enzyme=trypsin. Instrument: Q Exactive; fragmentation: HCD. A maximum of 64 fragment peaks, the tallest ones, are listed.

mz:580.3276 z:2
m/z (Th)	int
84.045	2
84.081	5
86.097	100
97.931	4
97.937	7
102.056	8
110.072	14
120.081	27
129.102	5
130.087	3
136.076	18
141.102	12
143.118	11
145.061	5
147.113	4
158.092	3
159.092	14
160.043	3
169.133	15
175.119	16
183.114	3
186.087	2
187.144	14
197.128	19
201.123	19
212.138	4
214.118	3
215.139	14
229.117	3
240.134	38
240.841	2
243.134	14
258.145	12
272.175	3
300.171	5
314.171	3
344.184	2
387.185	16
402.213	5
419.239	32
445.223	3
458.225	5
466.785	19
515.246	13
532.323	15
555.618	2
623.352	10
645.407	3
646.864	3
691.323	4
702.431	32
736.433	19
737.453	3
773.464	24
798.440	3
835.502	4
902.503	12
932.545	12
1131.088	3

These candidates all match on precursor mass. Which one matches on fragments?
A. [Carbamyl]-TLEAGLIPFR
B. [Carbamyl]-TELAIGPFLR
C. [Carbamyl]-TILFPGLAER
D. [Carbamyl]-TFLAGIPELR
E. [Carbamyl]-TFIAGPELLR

A = [Carbamyl]-TLEAGLIPFR.

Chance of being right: 90%
Assigned peaks: imm(E-18) (84.05) | imm(L/I) (86.10) | imm(E) (102.06) | imm(F) (120.08) | b1 (145.06) | y1-17 (158.09) | y1 (175.12) | int(LE-28) (215.14) | b2-18 (240.13) | int(LE) (243.13) | b2 (258.15) | int(LEA) (314.17) | b3 (387.19) | y3-17 (402.21) | y3 (419.24) | b4 (458.23) | b5 (515.25) | y4 (532.32) | y5 (645.41) | y6 (702.43) | y7 (773.46) | y8 (902.50)